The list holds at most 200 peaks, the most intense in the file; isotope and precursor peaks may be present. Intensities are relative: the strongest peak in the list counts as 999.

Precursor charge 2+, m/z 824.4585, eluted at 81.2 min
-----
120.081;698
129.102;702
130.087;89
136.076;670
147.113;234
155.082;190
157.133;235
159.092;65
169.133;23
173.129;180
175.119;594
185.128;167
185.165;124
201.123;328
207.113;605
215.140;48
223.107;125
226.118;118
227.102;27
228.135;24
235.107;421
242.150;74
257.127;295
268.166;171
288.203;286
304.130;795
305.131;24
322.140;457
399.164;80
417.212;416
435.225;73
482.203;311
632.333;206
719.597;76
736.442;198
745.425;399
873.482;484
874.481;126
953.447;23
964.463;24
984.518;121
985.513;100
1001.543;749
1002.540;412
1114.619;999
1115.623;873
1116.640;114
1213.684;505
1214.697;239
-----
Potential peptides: {"SFSLVIQQLNTELR": 0.99}
Elemental formula: C73H122N20O23
Precursor mass error: +2.0 ppm
Share of listed intensity explained: 73%
Cleavages seen: 10 of 13
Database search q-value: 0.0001
Peak labels:
175.119  y1 +R
288.203  y2 +L
632.333  y5 +NTE
745.425  y6 +L
873.482  y7 +Q
1001.543  y8 +Q
1114.619  y9 +I
1213.684  y10 +V
235.107  b2 +SF
322.140  b3 +S
435.225  b4 +L
984.518  y8-NH3
304.130  b3-H2O
417.212  b4-H2O
207.113  a2
173.129  internal SL-CO
201.123  internal SL
228.135  internal LN
242.150  internal IQ
257.127  internal QQ
120.081  F immonium
305.131  b3-H2O M+1
874.481  y7 M+1
985.513  y8-NH3 M+1
1002.540  y8 M+1
1115.623  y9 M+1
1214.697  y10 M+1

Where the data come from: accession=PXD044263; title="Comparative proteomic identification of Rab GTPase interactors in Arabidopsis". organism=Arabidopsis thaliana. Sample conditions: strain: Col-0; material: roots; treatment: naphthyl acetic acid; dose: 5 µM; time: 3 days after treatment (17 days growth); medium: 0.3x Murashige and Skoog, 1% sucrose, liquid; extract: anti-GFP co-immunoprecipitation of crosslinked microsomes. The protein sample was treated with trypsin for digestion. Recorded on Q Exactive.